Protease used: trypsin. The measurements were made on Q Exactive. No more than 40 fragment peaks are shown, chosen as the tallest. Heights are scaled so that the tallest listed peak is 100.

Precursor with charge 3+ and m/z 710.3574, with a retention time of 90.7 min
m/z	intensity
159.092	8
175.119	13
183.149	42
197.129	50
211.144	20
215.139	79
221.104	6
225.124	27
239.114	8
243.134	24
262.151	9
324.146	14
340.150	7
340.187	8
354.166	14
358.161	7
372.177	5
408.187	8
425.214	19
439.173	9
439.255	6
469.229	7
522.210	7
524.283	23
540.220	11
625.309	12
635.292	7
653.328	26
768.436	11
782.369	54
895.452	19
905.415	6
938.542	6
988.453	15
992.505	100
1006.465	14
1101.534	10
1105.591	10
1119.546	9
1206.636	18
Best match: ELEIDWHTIPIEEVYSR
Probability: 99%
Alternatives: none in contention
Elemental formula: C97H145N23O31
Monoisotopic mass: 2128.0477 Da
Error: +1.3 ppm
Intensity explained: 83%
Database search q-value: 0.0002
Observed mass: 2128.050 Da
Order not shown by the fragments: E1-L2, I4-H7
Fragment matches: y8 = 992.51; a2 = 215.14; y6 = 782.37; int IP-28 = 183.15; b2-18 = 225.12; y5 = 653.33; b2 = 243.13; y4 = 524.28; int IP = 211.14; y3 = 425.21; y7 = 895.45; y10 = 1206.64; b3-18 = 354.17; int WH = 324.15; b8-18 = 1006.47; y1 = 175.12; int DWHT = 540.22; y9 = 1105.59; y2 = 262.15; int DWH = 439.17; b9-18 = 1119.55; int PIE = 340.19; int HT = 239.11; y3-17 = 408.19; imm W = 159.09; int PIEE = 469.23; int EID = 358.16; int EID-18 = 340.15; b7-18 = 905.42; int HT-18 = 221.10; b3 = 372.18